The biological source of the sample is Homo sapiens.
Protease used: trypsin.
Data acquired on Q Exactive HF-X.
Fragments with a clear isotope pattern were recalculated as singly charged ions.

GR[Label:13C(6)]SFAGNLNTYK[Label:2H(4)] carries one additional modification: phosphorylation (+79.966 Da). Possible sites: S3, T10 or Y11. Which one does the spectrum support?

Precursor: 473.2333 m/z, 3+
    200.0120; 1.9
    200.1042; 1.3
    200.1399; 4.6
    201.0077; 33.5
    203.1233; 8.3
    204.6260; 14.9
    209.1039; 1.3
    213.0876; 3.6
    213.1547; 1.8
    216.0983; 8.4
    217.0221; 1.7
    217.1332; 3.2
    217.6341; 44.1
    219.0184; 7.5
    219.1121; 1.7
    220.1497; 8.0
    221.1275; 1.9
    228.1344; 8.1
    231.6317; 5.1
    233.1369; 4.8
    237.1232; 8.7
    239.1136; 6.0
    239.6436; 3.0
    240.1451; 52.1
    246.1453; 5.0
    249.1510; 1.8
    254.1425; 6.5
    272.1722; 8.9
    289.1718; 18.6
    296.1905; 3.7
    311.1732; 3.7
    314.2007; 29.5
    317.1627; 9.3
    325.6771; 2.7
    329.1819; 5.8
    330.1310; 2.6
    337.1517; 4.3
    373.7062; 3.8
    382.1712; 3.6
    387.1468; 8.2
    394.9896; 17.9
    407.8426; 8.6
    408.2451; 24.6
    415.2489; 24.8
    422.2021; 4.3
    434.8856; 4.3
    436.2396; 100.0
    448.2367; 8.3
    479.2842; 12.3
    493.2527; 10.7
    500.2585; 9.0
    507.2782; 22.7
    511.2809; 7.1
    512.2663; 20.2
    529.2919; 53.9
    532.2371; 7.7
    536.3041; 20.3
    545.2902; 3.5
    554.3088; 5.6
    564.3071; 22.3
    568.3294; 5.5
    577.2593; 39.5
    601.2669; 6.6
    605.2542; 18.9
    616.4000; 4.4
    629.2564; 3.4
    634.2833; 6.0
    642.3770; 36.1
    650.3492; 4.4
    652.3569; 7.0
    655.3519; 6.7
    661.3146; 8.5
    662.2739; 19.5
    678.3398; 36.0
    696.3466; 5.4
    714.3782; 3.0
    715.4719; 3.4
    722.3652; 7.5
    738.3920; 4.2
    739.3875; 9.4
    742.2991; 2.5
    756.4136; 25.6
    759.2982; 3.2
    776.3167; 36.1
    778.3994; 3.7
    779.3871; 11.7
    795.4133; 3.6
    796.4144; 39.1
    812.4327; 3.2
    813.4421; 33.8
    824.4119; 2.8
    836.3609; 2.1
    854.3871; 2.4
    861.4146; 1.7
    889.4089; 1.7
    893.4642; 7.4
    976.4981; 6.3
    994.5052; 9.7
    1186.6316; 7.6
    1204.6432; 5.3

The assignment to S3 agrees with y4 at 529.2919, y5 at 642.3770 and b7 at 776.3167, while the assignment to T10 does not. A modification at S3 accounts for y4 at 529.2919, y5 at 642.3770 and b7 at 776.3167, whereas one at Y11 does not. The peptide is GR[Label:13C(6)]S[Phospho]FAGNLNTYK[Label:2H(4)], with the modification on S3.

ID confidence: high, 99%
What each peak is: 436.2396 is b4-H3PO4 | 529.2919 is y4 | 577.2593 is a5 | 796.4144 is y7-NH3 | 642.3770 is y5 | 776.3167 is b7 | 678.3398 is b7-H3PO4 | 813.4421 is y7 | 314.2007 is y2 | 756.4136 is y6 | 415.2489 is y3 | 507.2782 is b5-H3PO4 | 512.2663 is y4-NH3 | 662.2739 is b6 | 605.2542 is b5 | 289.1718 is b3-H3PO4 | 739.3875 is y6-NH3 | 216.0983 is internal-NT | 203.1233 is b2-NH3 | 387.1468 is b3 | 228.1344 is internal-NL | 220.1497 is b2 | 511.2809 is y4-H2O | 254.1425 is b5-H3PO4^2 | 634.2833 is b11^2 | 329.1819 is internal-LNT | 200.1399 is internal-NL-CO | 296.1905 is y2-H2O | 311.1732 is internal-LNT-H2O | 759.2982 is b7-NH3 | 330.1310 is internal-R[Label:13C(6)]S[Phospho] | 889.4089 is b8 | 861.4146 is a8 | 219.1121 is internal-FA